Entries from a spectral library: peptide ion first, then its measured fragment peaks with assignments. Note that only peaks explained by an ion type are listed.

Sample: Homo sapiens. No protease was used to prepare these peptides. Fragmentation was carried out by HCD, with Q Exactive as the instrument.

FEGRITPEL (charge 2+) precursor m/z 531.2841
	74.061;6 Imm-T
	84.045;5 Imm-E-18
	86.097;100 Imm-L/I
	102.055;11 Imm-E
	120.081;53 Imm-F
	132.102;41 y1
	159.076;9 internal-EG-28
	187.072;8 internal-EG
	199.108;12 internal-TP
	215.139;19 internal-IT
	227.102;25 internal-PE
	243.134;22 y2-18
	249.123;24 a2
	277.118;11 b2
	340.188;5 y3-18
	352.688;5 b6^2
	358.197;28 y3
	392.209;6 b7-18^2
	401.216;10 b7^2
	465.738;5 b8^2
	490.240;5 b4
	676.376;7 a6
	686.361;12 b6-18
	704.373;47 b6
	785.451;23 y7
	902.472;7 a8
	914.494;8 y8
	930.466;34 b8
Confidence in the match: 99%

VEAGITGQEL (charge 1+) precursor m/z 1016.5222
	86.097;51 Imm-L/I
	300.155;29 b3
	357.176;53 b4
	371.192;43 y3-18
	442.266;45 a5
	470.259;40 b5
	529.257;29 y5-18
	530.245;31 y5-17
	547.272;100 y5
	553.294;49 b6-18
	571.309;43 b6
	788.413;39 y8
Confidence in the match: 99%

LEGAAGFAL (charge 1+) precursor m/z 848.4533
	86.097;100 Imm-L/I
	120.081;51 Imm-F
	132.102;24 y1
	203.141;22 y2
	215.139;13 a2
	243.134;32 b2
	258.108;19 internal-EGA
	276.134;57 internal-AGF
	300.156;39 b3
	329.145;41 internal-EGAA
	343.197;15 a4
	347.171;45 internal-AAGF
	371.192;32 b4
	389.218;16 y4-18
	414.235;39 a5
	442.230;31 b5
	471.254;19 a6
	478.267;25 y5
	499.252;33 b6
	606.325;17 y7
	618.325;52 a7
	628.310;32 b7-18
	646.320;63 b7
	689.362;20 a8
	699.344;30 b8-18
	717.357;36 b8
Confidence in the match: 99%